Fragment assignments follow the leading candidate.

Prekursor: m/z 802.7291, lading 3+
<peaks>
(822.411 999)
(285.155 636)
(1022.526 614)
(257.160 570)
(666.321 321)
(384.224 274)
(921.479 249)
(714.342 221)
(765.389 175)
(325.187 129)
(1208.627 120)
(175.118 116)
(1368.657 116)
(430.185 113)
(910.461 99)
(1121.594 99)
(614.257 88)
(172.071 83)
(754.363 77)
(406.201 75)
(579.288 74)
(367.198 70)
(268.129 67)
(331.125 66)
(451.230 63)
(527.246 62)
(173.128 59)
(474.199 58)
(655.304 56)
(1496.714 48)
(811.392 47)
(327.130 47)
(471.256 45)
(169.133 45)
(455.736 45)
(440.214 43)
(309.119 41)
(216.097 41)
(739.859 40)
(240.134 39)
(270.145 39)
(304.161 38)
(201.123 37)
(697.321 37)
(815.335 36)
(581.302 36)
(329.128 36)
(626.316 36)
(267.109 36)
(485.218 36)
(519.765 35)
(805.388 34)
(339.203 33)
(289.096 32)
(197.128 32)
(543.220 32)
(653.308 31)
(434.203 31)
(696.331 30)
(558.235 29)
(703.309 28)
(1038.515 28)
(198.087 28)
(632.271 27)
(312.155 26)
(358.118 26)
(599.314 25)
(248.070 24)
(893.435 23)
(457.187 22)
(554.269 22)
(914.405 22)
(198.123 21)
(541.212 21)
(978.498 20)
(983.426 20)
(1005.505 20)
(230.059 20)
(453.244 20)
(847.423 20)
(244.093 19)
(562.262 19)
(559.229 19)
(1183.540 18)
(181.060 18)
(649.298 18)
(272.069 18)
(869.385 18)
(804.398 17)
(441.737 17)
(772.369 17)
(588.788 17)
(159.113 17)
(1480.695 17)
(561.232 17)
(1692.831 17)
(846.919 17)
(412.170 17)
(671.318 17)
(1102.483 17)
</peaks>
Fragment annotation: y1 +R (175.118), y2 +E (304.161), y3 +F (451.230), y4 +Q (579.288), y5 +S (666.321), y6 +V (765.389), y7 +G (822.411), y8 +V (921.479), y9 +T (1022.526), y10 +V (1121.594), y11 +S (1208.627), y12 +C[Carbamidomethyl] (1368.657), y13 +Q (1496.714), y15 +PV (1692.831), y15^2+ (846.919), b1 +[Carbamidomethyl]-N (172.071), b2 +L (285.155), b3 +V (384.224), b4 +S (471.256), b5 +Q (599.314), b6 +D (714.342), b7 +P (811.392), b8 +V (910.461), b9 +Q (1038.515), y3-NH3 (434.203), y4-NH3 (562.262), y5-NH3 (649.298), y7-H2O (804.398), y7-NH3 (805.388), y9-NH3 (1005.505), y13-H2O^2+ (739.859), b2-NH3 (268.129), b3-NH3 (367.198), b4-H2O (453.244), b5-H2O (581.302), b6-H2O (696.331), b6-NH3 (697.321), b8-NH3 (893.435), a2 (257.160), internal PV-CO (169.133), internal VT-CO (173.128), internal PV (197.128), internal SQ-H2O (198.087), internal VT (201.123), internal SQ (216.097), internal C[Carbamidomethyl]S-H2O (230.059), internal QD (244.093), internal C[Carbamidomethyl]S (248.070), internal QC[Carbamidomethyl] (289.096), internal DPV (312.155), internal PVQ (325.187), internal SQD (331.125), internal QDPV (440.214), internal PVQC[Carbamidomethyl] (485.218), internal PVQC[Carbamidomethyl]SV (671.318), y15^2+ 13C (847.423)
Sequence: [Carbamidomethyl]-NLVSQDPVQC[Carbamidomethyl]SVTVGVSQFER - 85%; something unlisted - 15%
Precursor error: +0.4 ppm; Backbone bonds with an ion: 20 of 20; Neutral mass: 2405.165 Da; Order not shown by the fragments: none

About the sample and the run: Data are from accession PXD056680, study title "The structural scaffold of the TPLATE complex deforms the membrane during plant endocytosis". Source organism: Arabidopsis thaliana. The study determines the structure and flexibility of the plant TPLATE endocytic complex by integrative structural approaches including crosslinking mass spectrometry. Protease for the digest: trypsin.